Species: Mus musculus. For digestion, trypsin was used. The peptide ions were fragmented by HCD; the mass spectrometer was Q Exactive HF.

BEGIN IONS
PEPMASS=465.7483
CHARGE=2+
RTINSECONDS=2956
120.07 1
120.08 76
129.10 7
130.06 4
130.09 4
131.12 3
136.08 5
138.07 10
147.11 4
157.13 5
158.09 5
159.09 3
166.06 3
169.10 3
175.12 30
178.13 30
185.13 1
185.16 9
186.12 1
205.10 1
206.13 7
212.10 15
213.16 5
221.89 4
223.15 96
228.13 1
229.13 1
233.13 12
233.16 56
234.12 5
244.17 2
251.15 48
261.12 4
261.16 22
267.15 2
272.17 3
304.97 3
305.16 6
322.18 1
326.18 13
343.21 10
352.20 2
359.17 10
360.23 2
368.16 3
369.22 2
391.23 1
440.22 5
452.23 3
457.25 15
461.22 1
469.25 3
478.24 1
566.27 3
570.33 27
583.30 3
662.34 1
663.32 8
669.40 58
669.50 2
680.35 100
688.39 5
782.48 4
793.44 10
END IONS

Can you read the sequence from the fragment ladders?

Given a precursor m/z of 465.7483 and a charge of 2+, the neutral mass equals 929.482 Da.

From a start of water plus a proton (19.018), the y ions read from the C-terminal end:
y1 175.12: +156.10 = R
y2 322.18: +147.06 = F
y3 469.25: +147.07 = F
y4 583.30: +114.05 = N
y5 680.35: +97.05 = P
y6 793.44: +113.09 = L/I
MH+ - last y ion: 137.05 = H

Sequence matched: HLPNFFR (theoretical mass 929.487 Da). The ladders do not distinguish L from I.

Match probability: 99%
Identified fragments:
imm F	120.08
y(1)-NH3	158.09
y(1)	175.12
internal-PN	212.10
a(2)	223.15
b(2)	251.15
b(5)²⁺	305.16
y(2)	322.18
internal-PNF	359.17
y(3)-NH3	452.23
y(3)	469.25
y(4)-NH3	566.27
y(4)	583.30
y(5)-NH3	663.32
y(5)	680.35
y(6)	793.44